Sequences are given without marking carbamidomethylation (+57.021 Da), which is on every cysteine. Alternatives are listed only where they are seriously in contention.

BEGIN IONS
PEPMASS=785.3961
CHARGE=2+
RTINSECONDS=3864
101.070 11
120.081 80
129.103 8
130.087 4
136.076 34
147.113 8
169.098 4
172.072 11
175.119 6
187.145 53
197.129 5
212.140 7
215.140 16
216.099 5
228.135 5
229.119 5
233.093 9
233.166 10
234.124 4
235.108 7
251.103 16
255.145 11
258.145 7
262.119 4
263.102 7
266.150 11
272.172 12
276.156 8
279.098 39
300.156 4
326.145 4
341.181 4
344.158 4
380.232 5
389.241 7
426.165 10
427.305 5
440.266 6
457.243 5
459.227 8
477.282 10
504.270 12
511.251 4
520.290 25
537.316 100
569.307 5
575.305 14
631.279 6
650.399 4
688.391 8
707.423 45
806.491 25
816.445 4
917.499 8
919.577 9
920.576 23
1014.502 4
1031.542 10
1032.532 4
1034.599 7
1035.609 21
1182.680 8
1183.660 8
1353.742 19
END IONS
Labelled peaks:
101.070  Imm-Q
120.081  Imm-F
129.103  y1-H2O
130.087  y1-NH3
136.076  Imm-Y
147.113  y1
251.103  a2
258.145  y2-H2O
276.156  y2
279.098  b2
300.156  IAD internal
326.145  NTQ-H2O internal
344.158  NTQ internal
389.241  y3
426.165  b3
457.243  LNTQ internal
504.270  y4
575.305  y5
688.391  y6
816.445  y7
917.499  y8
1014.502  y9-NH3
1031.542  y9
Proposed sequence: YDFLNTQIADLEK (99%)
Modified residues: none
Error: +3.4 ppm
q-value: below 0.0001
From protein: Chromosome partition protein Smc (smc, A0A0B7GWL8)
Likely also present: TLGNFDLVGIPPAPR [z=2] - y1 175.119, b2 215.140, y2 272.172, y4 440.266, y5 537.316, y6 650.399, y7 707.423, y8 806.491, y9 919.577, y10 1034.599

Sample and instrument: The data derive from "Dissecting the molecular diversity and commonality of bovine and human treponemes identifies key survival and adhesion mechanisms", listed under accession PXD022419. Recorded for this sample: material: cell pellet. Digest: trypsin. Instrument used: Q Exactive.